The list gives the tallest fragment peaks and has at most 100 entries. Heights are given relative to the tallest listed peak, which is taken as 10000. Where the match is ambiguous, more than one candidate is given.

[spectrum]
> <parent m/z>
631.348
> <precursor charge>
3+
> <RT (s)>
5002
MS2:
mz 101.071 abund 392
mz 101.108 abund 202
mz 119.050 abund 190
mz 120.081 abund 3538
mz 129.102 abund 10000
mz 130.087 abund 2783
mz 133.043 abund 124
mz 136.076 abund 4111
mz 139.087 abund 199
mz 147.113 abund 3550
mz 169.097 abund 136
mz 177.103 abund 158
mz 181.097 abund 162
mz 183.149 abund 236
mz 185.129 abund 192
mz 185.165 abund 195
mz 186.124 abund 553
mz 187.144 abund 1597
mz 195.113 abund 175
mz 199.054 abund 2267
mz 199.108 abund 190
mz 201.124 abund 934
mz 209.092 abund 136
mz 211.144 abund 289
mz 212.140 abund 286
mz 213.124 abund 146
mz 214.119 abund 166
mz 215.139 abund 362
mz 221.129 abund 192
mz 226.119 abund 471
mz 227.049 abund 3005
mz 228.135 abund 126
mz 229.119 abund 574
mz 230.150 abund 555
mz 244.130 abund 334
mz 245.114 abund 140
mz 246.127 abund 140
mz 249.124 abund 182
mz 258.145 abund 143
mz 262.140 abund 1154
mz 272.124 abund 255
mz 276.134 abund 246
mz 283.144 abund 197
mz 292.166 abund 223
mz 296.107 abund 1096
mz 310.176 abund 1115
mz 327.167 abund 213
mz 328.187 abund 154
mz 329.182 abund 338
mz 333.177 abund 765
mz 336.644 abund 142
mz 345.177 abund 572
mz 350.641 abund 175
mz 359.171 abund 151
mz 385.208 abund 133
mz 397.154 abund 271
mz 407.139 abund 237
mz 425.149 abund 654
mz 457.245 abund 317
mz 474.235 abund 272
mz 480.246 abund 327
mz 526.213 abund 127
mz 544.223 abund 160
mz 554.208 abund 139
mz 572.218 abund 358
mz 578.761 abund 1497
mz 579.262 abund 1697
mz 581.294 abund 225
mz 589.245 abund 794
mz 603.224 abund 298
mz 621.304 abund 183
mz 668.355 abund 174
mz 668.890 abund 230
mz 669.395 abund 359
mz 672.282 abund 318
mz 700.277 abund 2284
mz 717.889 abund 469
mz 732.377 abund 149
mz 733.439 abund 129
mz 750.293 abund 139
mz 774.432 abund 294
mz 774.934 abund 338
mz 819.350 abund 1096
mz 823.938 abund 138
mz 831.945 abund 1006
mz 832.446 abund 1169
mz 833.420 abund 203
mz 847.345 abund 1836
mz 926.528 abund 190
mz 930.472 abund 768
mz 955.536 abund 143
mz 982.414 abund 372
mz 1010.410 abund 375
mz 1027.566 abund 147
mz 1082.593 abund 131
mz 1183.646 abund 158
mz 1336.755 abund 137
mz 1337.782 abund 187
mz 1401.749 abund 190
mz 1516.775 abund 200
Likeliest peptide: TKDIVNGLRSVQTFADK
Conf.: 0.99
Mods: none | Formula: C82H138N24O27 | Theoretical neutral mass: 1891.0163 Da | Share of listed intensity explained: 44% | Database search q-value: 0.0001 | Observed mass: 1891.022 Da
Annotated peaks: [(147.11, "y1"), (262.14, "y2"), (333.18, "y3"), (480.25, "y4"), (581.29, "y5"), (668.36, "y12++"), (717.89, "y13++"), (774.43, "y14++"), (831.95, "y15++"), (230.15, "b2"), (345.18, "b3"), (129.10, "y1-H2O"), (130.09, "y1-NH3"), (244.13, "y2-H2O"), (245.11, "y2-NH3"), (212.14, "b2-H2O"), (213.12, "b2-NH3"), (327.17, "b3-H2O"), (328.19, "int(DIV)"), (329.18, "int(VQT)"), (101.07, "imm(Q)"), (101.11, "imm(K)"), (120.08, "imm(F)"), (774.93, "y14++ M+1"), (832.45, "y15++ M+1")]

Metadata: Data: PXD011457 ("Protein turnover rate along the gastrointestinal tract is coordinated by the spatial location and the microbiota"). This sample is of Mus musculus origin. Protease for the digest: trypsin. MS2 fragmentation method: HCD.